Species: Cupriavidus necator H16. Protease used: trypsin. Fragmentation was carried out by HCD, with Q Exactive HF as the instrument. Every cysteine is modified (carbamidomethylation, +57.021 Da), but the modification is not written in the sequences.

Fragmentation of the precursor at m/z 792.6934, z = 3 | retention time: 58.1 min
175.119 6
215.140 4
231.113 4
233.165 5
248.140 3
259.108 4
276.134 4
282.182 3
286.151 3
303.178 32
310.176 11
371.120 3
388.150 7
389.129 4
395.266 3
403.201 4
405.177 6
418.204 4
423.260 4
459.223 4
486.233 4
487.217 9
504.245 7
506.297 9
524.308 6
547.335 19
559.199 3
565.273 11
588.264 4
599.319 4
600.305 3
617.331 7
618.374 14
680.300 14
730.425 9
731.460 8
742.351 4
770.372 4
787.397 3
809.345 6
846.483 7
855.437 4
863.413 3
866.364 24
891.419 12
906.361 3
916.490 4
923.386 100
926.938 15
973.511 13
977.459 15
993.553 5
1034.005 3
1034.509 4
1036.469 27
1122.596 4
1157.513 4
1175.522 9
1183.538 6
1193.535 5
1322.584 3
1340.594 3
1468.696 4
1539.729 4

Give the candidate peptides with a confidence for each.
QFEVLSTN[Deamidated]GDTFLGGEDFDQR
Estimated confidence: 95%
Other contenders: none

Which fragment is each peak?
175.119 y1
303.178 y2
418.204 y3
565.273 y4
680.300 y5
809.345 y6
866.364 y7
923.386 y8
1036.469 y9
1183.538 y10
276.134 b2
405.177 b3
504.245 b4
617.331 b5
977.459 b9
1193.535 b11
1340.594 b12
286.151 y2-17
906.361 y8-17
259.108 b2-17
388.150 b3-17
486.233 b4-18
487.217 b4-17
599.319 b5-18
600.305 b5-17
787.397 b7-18
1175.522 b11-18
1322.584 b12-18
248.140 a2
389.129 int TN[Deamidated]GD